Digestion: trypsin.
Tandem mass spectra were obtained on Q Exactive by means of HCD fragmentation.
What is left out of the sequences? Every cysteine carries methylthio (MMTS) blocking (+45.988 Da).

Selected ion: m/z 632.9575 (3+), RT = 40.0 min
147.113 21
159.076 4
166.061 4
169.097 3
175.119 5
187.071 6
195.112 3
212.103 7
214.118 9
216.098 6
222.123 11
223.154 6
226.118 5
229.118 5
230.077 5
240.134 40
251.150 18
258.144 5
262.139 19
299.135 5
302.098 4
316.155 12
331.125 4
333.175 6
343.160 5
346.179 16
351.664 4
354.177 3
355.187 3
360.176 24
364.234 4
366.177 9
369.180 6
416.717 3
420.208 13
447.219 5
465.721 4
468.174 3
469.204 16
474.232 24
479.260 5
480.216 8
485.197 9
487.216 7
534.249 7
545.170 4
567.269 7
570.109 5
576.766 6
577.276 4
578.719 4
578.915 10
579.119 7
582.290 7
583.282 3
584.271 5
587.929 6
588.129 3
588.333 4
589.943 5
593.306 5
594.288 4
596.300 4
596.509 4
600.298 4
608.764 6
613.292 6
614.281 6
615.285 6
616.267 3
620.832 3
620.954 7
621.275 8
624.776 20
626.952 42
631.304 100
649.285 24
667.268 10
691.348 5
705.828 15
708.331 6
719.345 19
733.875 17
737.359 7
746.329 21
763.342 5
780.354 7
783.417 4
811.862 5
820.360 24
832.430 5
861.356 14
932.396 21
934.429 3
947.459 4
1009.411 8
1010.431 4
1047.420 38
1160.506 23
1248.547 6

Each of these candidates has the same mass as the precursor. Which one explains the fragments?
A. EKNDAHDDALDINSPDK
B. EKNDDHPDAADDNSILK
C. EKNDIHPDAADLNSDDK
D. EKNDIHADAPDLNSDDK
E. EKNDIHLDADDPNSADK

E: EKNDIHLDADDPNSADK.

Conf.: 99%
Labelled peaks: 147.113 y1, 262.139 y2, 333.175 y3, 420.208 y4, 534.249 y5, 631.304 y6, 316.155 y6 2+, 746.329 y7, 861.356 y8, 932.396 y9, 1047.420 y10, 1160.506 y11, 649.285 y12 2+, 705.828 y13 2+, 763.342 y14 2+, 820.360 y15 2+, 589.943 y16 3+, 258.144 b2, 487.216 b4, 600.298 b5, 737.359 b6, 369.180 b6 2+, 613.292 y6-H2O, 614.281 y6-NH3, 240.134 b2-H2O, 354.177 b3-H2O, 469.204 b4-H2O, 582.290 b5-H2O, 719.345 b6-H2O, 360.176 b6-H2O 2+, 832.430 b7-H2O, 416.717 b7-H2O 2+, 947.459 b8-H2O, 474.232 b8-H2O 2+, 567.269 b10-H2O 2+, 1248.547 b11-H2O, 624.776 b11-H2O 2+, 626.952 precursor-H2O 3+, 159.076 SA internal, 187.071 DA internal, 212.103 PN internal, 223.154 IH-CO internal, 229.118 DI internal, 230.077 ND internal, 251.150 IH internal, 299.135 PNS internal, 302.098 DAD internal, 343.160 NDI internal, 364.234 IHL internal, 366.177 DIH internal, 479.260 DIHL internal, 480.216 NDIH internal, 485.197 PNSAD internal